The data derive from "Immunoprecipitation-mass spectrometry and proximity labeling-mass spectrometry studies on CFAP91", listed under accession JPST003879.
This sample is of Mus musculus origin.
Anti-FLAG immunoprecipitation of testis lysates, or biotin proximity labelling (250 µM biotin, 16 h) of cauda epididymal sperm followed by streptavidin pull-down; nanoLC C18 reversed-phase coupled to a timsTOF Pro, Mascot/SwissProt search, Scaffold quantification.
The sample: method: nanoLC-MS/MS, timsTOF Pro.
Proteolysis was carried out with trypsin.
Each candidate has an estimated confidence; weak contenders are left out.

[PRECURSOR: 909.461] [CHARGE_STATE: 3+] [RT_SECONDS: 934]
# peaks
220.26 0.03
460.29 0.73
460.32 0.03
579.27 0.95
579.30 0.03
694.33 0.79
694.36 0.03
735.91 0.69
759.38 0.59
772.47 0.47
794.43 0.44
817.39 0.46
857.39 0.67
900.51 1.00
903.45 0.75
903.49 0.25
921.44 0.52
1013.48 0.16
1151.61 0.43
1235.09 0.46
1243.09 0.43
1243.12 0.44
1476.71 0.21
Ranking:
1. [Carbamidomethyl]-KLEGDASDFHEQIADLQAQIAELK, very low
2. KLEGDASDFH[Carbamidomethyl]EQIADLQAQIAELK, very low
3. KLEGD[Carbamidomethyl]ASDFHEQIADLQAQIAELK, very low
4. KLEGDASD[Carbamidomethyl]FHEQIADLQAQIAELK, very low
Localization is not certain.
Neutral mass: 2725.361 Da
Annotated peaks (first sequence):
mz,ion
900.51,y8
579.27,b10^2
903.45,precursor-18^3
857.39,b15^2
1013.48,b18^2